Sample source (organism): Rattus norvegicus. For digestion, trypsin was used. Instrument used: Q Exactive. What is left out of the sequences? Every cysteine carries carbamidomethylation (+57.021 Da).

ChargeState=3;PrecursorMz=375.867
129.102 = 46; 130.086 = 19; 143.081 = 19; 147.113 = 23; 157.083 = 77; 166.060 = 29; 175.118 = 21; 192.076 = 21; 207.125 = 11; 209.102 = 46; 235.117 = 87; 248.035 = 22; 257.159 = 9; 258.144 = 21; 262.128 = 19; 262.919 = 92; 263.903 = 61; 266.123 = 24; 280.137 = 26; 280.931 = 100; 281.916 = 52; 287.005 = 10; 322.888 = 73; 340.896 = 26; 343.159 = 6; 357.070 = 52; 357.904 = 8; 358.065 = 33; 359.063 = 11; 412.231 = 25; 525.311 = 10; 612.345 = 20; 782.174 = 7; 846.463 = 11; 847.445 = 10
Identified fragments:
129.102 y1-H2O
130.086 y1-NH3
143.081 b2
147.113 y1
257.159 y2-H2O
258.144 y2-NH3
262.128 b3-H2O
280.137 b3
412.231 y3
525.311 y4
612.345 y5
846.463 y7
ID: AAHPHSLHQK [99%]
Formula: C49H76N18O13; Explained intensity: 22%; Cleavages seen: 6 of 9; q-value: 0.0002; Protein match: Golgi-associated PDZ and coiled-coil motif-containing protein (Gopc, A0A8I5ZTW6); Protein positions: 451-460